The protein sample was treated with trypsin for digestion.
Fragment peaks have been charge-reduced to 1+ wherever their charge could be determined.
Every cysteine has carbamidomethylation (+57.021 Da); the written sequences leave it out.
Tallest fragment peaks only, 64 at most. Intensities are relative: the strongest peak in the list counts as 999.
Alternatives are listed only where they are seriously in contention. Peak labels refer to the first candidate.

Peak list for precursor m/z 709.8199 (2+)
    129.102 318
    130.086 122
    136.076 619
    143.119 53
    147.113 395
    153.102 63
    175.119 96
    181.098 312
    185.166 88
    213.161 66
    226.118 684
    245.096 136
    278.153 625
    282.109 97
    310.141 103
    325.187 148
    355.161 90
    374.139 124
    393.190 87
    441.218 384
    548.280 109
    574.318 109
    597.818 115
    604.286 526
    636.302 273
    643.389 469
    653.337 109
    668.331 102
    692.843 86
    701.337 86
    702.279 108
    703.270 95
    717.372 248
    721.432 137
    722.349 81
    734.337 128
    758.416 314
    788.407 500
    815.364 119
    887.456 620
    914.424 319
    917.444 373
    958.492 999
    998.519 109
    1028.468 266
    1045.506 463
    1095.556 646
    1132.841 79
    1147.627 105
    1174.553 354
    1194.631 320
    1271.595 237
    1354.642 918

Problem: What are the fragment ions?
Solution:
- 147.113: y1
- 278.153: y2
- 441.218: y3
- 604.286: y4
- 717.372: y5
- 788.407: y6
- 917.444: y7
- 1045.506: y8
- 1174.553: y9
- 1271.595: y10
- 636.302: y10++
- 245.096: b2
- 374.139: b3
- 702.279: b6
- 815.364: b7
- 129.102: y1-H2O
- 130.086: y1-NH3
- 1028.468: y8-NH3
- 181.098: b2-CH4SO
- 310.141: b3-CH4SO
- 914.424: b8-CH4SO
- 355.161: internal-PEQ
- 668.331: internal-PEQEAI
- 136.076: immonium Y

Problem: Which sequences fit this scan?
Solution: M(+15.99)PEQEAIYYMK [firm, 99%]

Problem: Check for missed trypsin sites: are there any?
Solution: Missed cleavages: none.

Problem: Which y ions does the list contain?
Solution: y1, y2, y3, y4, y5, y6, y7, y8, y9 and y10.